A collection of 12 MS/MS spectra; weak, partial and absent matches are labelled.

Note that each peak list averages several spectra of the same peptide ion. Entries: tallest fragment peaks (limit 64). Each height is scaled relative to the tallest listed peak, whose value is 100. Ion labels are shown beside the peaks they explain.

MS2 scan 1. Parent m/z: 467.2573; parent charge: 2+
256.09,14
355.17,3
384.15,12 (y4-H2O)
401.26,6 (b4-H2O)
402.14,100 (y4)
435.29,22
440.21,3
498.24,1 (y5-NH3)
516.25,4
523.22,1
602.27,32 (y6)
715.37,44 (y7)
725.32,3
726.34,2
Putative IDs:
* AM(ox)LSLPASK | 0.90
Mods: oxidation on M2 | Explained intensity: 79% | Order not fixed by the main ion series: A1-M2, S4-L5, P6-K9

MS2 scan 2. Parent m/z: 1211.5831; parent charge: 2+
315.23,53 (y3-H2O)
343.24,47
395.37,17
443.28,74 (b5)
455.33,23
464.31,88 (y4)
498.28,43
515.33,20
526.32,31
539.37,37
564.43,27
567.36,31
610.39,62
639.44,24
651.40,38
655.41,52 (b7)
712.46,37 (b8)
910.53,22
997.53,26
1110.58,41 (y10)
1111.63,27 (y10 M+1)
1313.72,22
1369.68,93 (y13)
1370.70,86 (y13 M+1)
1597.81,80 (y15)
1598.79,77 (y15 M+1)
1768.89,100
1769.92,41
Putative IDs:
* AAGNEVIGIDLGTTNSC(cam)VSVMEGK | 0.90
Mods: carbamidomethylation on C17 | Explained intensity: 54% | Order not fixed by the main ion series: A1-E5, V6-I7, D10-L11, G12-T14, N15-V20, M21-K24

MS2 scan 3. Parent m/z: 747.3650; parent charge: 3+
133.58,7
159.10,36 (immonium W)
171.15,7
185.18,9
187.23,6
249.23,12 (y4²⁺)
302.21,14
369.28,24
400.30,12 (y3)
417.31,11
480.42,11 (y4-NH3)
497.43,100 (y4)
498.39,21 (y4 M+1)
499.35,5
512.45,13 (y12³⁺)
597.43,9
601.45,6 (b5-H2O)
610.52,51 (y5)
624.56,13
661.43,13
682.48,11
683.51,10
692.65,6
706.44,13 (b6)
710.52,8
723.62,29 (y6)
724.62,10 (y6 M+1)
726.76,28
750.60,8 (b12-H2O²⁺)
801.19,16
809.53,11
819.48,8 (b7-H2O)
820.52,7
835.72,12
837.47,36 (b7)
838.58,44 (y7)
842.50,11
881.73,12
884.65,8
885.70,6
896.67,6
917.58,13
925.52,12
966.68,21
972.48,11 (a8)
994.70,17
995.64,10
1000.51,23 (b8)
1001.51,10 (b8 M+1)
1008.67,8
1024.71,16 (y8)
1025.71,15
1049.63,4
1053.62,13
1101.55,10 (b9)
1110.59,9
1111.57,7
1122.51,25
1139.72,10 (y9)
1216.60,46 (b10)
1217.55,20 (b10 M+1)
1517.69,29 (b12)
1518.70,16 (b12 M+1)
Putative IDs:
* EREFGSMYTDWDILPPRK | 0.99
Mods: none | Explained intensity: 59% | Order not fixed by the main ion series: E1-S6, P16-K18

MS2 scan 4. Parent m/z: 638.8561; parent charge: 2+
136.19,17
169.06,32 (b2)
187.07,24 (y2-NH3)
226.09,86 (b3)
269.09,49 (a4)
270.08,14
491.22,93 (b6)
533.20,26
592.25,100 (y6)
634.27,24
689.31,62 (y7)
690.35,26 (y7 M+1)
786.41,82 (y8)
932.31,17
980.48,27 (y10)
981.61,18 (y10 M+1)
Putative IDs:
* APGAPPPPPPPPGK | 0.90
Mods: none | Explained intensity: 86% | Order not fixed by the main ion series: A1-P2, P9-K14

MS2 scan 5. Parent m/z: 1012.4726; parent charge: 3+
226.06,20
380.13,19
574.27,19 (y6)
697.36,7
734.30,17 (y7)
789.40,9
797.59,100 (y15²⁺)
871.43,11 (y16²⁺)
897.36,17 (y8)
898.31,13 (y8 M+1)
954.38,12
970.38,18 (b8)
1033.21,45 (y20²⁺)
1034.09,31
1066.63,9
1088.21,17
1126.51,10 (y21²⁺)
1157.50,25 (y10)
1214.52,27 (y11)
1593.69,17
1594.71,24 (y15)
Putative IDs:
* DTNWPLGWPIGGFPGPQ(deam)GPYYC(cam)GIGAEK | 0.75
* DTN(deam)WPLGWPIGGFPGPQGPYYC(cam)GIGAEK | 0.15
The site of the modification is ambiguous.

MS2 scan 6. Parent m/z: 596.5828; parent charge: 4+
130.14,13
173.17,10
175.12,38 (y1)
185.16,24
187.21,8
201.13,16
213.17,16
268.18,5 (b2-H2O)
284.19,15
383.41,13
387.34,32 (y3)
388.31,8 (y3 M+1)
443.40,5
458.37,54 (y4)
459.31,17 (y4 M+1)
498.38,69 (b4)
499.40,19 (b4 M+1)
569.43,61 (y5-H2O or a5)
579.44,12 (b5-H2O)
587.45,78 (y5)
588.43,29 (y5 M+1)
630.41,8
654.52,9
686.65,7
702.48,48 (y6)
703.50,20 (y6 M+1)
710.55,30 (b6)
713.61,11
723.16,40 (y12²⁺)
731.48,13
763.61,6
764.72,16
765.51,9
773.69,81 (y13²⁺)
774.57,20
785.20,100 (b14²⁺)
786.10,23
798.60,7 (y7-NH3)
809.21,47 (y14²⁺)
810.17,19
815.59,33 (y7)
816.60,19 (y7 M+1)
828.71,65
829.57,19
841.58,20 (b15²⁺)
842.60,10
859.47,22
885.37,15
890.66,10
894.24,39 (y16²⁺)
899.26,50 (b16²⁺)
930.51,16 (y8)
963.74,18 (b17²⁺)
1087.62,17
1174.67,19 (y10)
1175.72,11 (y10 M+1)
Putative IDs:
* ERVLVLGATNRPFDLDEAVIR | 0.99
Mods: none | Explained intensity: 71% | Order not fixed by the main ion series: E1-L4, N10-R11, P12-F13, V19-I20

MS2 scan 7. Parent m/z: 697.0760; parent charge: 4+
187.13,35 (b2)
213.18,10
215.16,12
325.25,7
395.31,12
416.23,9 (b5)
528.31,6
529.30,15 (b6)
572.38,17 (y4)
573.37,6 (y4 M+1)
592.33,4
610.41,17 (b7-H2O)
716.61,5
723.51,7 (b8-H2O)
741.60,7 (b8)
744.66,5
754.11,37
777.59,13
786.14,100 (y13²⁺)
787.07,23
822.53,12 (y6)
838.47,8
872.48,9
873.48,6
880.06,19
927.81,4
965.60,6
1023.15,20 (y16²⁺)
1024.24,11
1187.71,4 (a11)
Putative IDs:
* DAGATLVIC(cam)QWGFDDEANHLLM(ox)HR | 0.90
Mods: carbamidomethylation on C9 and oxidation on M22 | Explained intensity: 56% | Order not fixed by the main ion series: D1-A2, G3-T5, V7-I8, C9-W11, G12-N18, H19-L20, L21-R24

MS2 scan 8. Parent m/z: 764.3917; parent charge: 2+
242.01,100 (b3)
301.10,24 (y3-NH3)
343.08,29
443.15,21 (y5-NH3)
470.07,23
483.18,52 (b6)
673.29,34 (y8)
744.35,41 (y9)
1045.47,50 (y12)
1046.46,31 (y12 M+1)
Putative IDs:
* (ac)-AGAAAVETAAAAAAANGK | 0.60

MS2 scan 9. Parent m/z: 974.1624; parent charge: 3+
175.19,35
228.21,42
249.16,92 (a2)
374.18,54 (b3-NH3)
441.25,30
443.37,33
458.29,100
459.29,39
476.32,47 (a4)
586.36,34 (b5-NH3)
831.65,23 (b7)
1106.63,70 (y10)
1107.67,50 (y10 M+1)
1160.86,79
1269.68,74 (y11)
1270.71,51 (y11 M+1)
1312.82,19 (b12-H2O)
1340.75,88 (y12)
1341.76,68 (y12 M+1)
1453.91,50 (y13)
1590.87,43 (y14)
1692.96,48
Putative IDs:
* EFNIVLDDVAITHLAYGQEFAQAVEK | 0.60

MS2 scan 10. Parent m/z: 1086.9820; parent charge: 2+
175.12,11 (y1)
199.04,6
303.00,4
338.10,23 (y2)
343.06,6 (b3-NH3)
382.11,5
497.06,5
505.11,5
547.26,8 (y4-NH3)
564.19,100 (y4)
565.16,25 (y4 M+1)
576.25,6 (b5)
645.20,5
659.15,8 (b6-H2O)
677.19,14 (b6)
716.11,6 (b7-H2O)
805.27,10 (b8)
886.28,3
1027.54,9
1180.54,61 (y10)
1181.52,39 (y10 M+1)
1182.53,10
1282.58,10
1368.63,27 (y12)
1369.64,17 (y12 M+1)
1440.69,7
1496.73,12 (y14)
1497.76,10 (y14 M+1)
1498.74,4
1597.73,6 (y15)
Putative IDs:
* DEDDTTGASTPYTAAIPEYR | 0.90
Mods: none | Explained intensity: 84% | Order not fixed by the main ion series: D1-T5, G7-A8, S9-T10, P11-I16, P17-E18

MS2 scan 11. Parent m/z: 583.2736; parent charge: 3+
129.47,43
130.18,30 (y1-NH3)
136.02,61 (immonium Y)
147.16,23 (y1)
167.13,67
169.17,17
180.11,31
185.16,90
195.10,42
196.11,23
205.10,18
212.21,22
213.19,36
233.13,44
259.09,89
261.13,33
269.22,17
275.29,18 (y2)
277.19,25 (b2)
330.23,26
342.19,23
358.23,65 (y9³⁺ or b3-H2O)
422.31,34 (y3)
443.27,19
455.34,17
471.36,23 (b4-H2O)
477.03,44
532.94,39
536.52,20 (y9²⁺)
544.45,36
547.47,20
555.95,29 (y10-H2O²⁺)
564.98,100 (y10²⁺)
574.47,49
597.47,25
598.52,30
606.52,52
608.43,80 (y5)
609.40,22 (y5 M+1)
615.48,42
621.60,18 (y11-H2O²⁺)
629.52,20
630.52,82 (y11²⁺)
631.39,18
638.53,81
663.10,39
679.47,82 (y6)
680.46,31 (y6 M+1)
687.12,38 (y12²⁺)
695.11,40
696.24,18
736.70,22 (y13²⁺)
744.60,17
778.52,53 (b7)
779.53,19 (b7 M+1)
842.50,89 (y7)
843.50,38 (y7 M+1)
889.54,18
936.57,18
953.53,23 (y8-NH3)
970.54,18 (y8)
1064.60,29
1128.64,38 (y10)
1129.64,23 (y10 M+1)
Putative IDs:
* EM(ox)VIMGTQYAGEM(ox)KK | 0.80
* EMVIM(ox)GTQYAGEM(ox)KK | 0.20
The site of the modification is ambiguous.
Taxon: Zea mays

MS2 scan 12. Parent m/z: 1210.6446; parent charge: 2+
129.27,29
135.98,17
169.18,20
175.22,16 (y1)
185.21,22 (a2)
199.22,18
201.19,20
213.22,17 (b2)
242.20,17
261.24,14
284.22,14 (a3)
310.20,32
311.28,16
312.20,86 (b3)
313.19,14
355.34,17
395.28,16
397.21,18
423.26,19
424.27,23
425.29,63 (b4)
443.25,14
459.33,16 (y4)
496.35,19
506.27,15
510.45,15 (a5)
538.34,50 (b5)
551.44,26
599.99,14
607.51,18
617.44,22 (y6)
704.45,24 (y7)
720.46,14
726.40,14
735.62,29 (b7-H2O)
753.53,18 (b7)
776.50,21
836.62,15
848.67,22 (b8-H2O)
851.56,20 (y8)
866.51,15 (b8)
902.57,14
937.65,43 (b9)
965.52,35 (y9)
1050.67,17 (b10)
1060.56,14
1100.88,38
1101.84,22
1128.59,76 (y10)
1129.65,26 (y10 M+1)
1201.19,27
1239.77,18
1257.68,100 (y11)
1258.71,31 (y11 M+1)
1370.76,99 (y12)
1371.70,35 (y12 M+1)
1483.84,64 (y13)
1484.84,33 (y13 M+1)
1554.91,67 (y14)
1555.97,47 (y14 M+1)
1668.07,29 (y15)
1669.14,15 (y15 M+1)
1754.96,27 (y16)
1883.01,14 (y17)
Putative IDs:
* DPVILQSLALLEYNFSSANVAR | 0.99
Mods: none | Explained intensity: 67% | Order not fixed by the main ion series: D1-P2, S17-A18, N19-A21

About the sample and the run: Source species: Zea mays. The fragments were produced by HCD. The fragment scans are low resolution (about ±0.5 m/z).